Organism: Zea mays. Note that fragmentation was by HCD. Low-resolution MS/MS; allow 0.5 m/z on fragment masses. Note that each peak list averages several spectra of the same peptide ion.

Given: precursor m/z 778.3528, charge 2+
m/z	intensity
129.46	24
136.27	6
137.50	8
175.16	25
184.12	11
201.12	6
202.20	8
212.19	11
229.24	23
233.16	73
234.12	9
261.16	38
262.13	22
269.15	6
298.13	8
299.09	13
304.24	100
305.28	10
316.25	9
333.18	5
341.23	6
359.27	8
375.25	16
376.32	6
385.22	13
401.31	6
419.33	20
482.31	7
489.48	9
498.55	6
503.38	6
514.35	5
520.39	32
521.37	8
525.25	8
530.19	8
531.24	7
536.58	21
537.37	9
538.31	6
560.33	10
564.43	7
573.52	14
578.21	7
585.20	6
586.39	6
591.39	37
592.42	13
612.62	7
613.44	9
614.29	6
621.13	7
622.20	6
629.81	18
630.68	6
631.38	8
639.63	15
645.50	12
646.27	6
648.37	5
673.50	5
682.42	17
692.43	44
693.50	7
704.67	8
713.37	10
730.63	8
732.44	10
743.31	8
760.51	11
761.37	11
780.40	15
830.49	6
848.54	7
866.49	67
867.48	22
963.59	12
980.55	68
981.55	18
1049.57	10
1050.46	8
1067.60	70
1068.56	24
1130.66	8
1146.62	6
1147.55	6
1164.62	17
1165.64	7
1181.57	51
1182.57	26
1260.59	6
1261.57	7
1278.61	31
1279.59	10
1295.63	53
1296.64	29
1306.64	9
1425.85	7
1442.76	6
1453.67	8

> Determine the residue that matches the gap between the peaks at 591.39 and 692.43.
Spacing 101.04 -> threonine (T), residue mass 101.05.

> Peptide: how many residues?
It contains 14 residues.

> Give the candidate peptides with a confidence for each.
IFNNSNSSTATDER
Confidence: high, 99%

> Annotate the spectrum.
304.24,y2
233.16,a2
1067.60,y10
980.55,y9
866.49,y8
1295.63,y12
1181.57,y11
692.43,y6
261.16,b2
591.39,y5
520.39,y4
1278.61,y12-NH3
1296.64,y12 M+1
1182.57,y11 M+1
175.16,y1
1068.56,y10 M+1
867.48,y8 M+1
419.33,y3
981.55,y9 M+1
1164.62,y11-NH3
375.25,b3
592.42,y5 M+1
963.59,y9-NH3
760.51,b7-NH3
1049.57,y10-H2O
1279.59,y12-NH3 M+1
489.48,b4
521.37,y4 M+1
848.54,y8-H2O
693.50,y6 M+1
1165.64,y11-NH3 M+1
503.38,y4-NH3
1442.76,y13
401.31,y3-H2O
673.50,b6-NH3
648.37,y12^2

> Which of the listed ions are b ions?
b2, b3 and b4.